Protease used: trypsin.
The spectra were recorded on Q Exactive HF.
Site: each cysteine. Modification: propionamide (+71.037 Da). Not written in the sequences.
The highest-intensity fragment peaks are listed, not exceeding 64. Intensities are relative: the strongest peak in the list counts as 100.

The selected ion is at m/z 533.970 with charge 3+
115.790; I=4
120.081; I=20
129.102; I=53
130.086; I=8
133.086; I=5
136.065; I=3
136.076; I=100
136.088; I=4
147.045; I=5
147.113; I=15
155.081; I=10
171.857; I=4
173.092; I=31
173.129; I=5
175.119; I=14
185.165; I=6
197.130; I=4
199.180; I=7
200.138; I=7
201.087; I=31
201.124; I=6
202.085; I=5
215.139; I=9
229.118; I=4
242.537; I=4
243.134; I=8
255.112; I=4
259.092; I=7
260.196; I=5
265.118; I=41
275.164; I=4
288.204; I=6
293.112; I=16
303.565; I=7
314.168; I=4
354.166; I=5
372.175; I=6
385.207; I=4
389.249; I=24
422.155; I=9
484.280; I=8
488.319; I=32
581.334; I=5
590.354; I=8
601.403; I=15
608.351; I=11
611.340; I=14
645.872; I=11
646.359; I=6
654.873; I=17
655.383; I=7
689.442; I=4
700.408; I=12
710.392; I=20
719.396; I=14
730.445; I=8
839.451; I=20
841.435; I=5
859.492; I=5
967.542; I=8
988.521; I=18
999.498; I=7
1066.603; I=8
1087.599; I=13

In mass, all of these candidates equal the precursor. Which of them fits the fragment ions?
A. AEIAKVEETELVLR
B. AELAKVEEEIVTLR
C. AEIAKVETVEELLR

Answer: B (AELAKVEEEIVTLR).

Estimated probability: 99%
Peak identities: {"a2": 173.092, "y1": 175.119, "b2": 201.087, "y2": 288.204, "b3": 314.168, "int(EEI-H2O)": 354.166, "int(EEI)": 372.175, "b4": 385.207, "y3": 389.249, "y4": 488.319, "y5": 601.403, "y10++": 608.351, "y12++": 700.408, "y6": 730.445, "y7": 859.492, "y8": 988.521, "b9": 999.498, "y9": 1087.599}